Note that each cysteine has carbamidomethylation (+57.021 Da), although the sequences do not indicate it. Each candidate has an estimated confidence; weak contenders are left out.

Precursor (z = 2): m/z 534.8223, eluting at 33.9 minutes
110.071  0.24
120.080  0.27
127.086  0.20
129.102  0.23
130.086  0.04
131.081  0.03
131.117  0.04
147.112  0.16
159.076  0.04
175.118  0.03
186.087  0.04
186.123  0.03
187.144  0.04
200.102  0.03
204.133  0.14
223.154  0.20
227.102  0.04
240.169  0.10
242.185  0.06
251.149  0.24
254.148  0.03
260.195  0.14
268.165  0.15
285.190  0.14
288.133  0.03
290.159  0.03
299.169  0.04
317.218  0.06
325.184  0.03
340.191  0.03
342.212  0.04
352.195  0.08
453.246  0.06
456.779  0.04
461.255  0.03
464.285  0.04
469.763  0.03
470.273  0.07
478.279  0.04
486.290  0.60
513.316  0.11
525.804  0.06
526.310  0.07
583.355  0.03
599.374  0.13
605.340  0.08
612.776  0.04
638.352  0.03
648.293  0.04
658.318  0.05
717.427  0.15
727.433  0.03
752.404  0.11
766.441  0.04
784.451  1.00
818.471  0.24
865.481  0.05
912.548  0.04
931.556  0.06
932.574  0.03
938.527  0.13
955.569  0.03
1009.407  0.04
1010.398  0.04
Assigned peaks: [(784.451, "y7+"), (486.290, "y4+"), (129.102, "y1-H2O+"), (147.112, "y1+"), (268.165, "b2-NH3+"), (285.190, "b2+"), (260.195, "y2+"), (599.374, "y5+"), (938.527, "y8-NH3+"), (470.273, "b4+"), (526.310, "precursor-NH3++"), (453.246, "b4-NH3+"), (242.185, "y2-H2O+"), (478.279, "y8++"), (342.212, "b3+"), (299.169, "internal GQI"), (227.102, "internal PE"), (130.086, "y1-NH3+"), (186.087, "internal GQ"), (766.441, "y7-H2O+"), (583.355, "b5+"), (727.433, "y6+"), (469.763, "y8-NH3++"), (325.184, "b3-NH3+")]
Rank 1: LK[+43.0058]GQIPEIK
Assignment confidence: toss-up, 55%
Next best: [+43.0058]-LKGQIPEIK [long shot, 30%]; something else [long shot, 15%]
The site of the modification is ambiguous.
Protein's organism: Homo sapiens
Observed mass: 1067.630 Da

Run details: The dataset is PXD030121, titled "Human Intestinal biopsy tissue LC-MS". Taxon: Homo sapiens. Proteins were proteolysed with trypsin. The spectra come from Orbitrap Exploris 480, and fragmentation was by HCD.